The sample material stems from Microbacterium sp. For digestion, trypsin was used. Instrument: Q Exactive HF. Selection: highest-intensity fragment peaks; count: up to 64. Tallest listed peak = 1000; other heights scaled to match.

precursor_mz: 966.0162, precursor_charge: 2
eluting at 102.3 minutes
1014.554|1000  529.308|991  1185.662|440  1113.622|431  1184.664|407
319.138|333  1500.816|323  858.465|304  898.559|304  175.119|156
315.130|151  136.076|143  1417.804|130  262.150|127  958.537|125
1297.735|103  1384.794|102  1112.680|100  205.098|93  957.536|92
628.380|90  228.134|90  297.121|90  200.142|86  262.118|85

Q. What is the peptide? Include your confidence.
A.
#1 GFNIDSLAVGVTEVPGISR, 0.99

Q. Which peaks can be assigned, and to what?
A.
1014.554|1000[y10]  529.308|991[y5]  1185.662|440[y12 isotope]  1113.622|431[y11]  1184.664|407[y12]
319.138|333[b3]  1500.816|323[unknown]  858.465|304[y8]  898.559|304[unknown]  175.119|156[y1]
315.130|151[unknown]  136.076|143[unknown]  1417.804|130[unknown]  262.150|127[y2]  958.537|125[unknown]
1297.735|103[y13]  1384.794|102[y14]  1112.680|100[unknown]  205.098|93[b2]  957.536|92[y9]
628.380|90[y6]  228.134|90[internal-NI]  297.121|90[unknown]  200.142|86[unknown]  262.118|85[internal-FN]

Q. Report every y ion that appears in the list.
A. y1, y2, y5, y6, y8, y9, y10, y11, y12, y13 and y14.

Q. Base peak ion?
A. m/z: 1014.554 | Ion: y10 | Description: the last 10 residues (GVTEVPGISR), charge 1+

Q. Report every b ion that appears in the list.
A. b2 and b3.

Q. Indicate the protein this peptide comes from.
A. Acetolactate synthase small subunit (ilvN, A0ACD4B1K7, Microbacterium maritypicum), residues 28 to 46.